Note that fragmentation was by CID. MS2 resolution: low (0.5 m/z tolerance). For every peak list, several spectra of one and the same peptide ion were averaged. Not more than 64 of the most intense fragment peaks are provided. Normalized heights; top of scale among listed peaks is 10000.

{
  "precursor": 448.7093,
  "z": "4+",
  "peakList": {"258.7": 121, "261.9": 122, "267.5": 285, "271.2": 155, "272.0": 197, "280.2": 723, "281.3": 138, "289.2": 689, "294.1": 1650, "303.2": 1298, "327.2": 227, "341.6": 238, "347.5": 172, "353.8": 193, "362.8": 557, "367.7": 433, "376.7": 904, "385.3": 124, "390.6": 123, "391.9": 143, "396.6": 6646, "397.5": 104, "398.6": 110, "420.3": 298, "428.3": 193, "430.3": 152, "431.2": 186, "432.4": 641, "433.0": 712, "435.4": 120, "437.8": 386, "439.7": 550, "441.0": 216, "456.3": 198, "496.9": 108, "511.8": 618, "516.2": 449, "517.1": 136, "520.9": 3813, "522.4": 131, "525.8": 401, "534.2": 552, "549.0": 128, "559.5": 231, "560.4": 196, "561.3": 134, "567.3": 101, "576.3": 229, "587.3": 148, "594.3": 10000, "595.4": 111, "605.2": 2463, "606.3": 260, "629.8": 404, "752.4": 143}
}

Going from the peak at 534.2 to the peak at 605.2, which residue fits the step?
Subtraction gives 71.0, which matches the residue mass of alanine (A) (71.0).

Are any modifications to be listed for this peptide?
Yep: oxidation on M1.

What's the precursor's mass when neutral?
The expression (m/z − 1.00728) × 4 evaluates to 1790.808 Da.

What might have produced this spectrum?
M(+15.99)RETAFEEEMHLPR (confidence 99%)

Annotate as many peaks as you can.
294.1 (b5-18^2), 303.2 (b5^2), 327.2 (y5^2), 376.7 (b6^2), 396.6 (y9^3), 433.0 (b3), 516.2 (b4-18), 517.1 (b4-18 isotope), 520.9 (y8^2), 534.2 (b4), 594.3 (y9^2), 605.2 (b5), 606.3 (b5 isotope), 629.8 (y10^2)